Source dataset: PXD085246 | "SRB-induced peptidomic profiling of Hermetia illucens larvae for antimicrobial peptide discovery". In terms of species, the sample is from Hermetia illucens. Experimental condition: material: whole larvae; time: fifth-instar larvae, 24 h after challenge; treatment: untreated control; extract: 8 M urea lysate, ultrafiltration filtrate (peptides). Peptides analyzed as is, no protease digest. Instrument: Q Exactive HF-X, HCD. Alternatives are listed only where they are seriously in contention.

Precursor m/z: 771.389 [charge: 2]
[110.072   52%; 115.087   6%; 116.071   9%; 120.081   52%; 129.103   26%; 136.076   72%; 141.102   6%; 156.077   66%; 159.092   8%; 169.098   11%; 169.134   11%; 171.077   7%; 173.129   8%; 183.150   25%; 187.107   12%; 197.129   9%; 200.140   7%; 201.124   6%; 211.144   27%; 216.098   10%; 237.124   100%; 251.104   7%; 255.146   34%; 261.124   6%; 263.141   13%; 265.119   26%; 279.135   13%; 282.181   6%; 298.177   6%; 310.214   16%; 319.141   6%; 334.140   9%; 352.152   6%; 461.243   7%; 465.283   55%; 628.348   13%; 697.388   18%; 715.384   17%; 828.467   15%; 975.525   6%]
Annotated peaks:
imm. H: 110.07
imm. F: 120.08
imm. Y: 136.08
y1: 156.08
int. LS-CO: 173.13
int. PI-CO: 183.15
int. LS: 201.12
int. PI: 211.14
int. TN: 216.10
a2: 237.12
int. YS: 251.10
y2: 255.15
int. YP: 261.12
b2: 265.12
int. PIV: 310.21
b3-H2O: 334.14
b3: 352.15
int. LSYP: 461.24
y4: 465.28
y5: 628.35
y6: 715.38
y7: 828.47
y8: 975.53
Suggested sequence: TYSTNFLSYPIVH (99%)
Modifications: none | Elemental formula: C73H104N16O21 | Share of listed intensity explained: 78% | Protein: Cuticle protein 6 (HERILL_LOCUS6499, A0A7R8UN36) | Residues: 243-255 | Observed mass: 1540.763 Da